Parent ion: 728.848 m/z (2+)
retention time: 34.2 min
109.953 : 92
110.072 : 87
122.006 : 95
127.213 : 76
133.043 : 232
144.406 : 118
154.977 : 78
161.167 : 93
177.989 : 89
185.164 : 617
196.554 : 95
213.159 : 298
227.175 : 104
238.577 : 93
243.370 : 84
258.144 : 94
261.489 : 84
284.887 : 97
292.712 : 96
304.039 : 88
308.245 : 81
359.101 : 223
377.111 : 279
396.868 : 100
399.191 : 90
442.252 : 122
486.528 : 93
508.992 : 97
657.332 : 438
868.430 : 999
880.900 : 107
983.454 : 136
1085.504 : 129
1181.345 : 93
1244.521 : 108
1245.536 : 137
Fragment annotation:
110.072: Imm-H
133.043: Imm-C(cam)
185.164: a2
213.159: b2
258.144: y2-H2O
359.101: C[Carbamidomethyl]TD-H2O internal
377.111: C[Carbamidomethyl]TD internal
657.332: y5
868.430: y7
983.454: y8
1244.521: y10
1245.536: y10 isotope
Peptide: VIC[Carbamidomethyl]TDPNPHFEK (good, 90%)
Modified residues: carbamidomethylation on C3; Share of listed intensity explained: 61%; Bond coverage: 4 of 11

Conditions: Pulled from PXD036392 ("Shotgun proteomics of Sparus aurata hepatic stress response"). Derived from Sparus aurata. Enzyme used for proteolysis: trypsin. Acquisition was done on Q Exactive.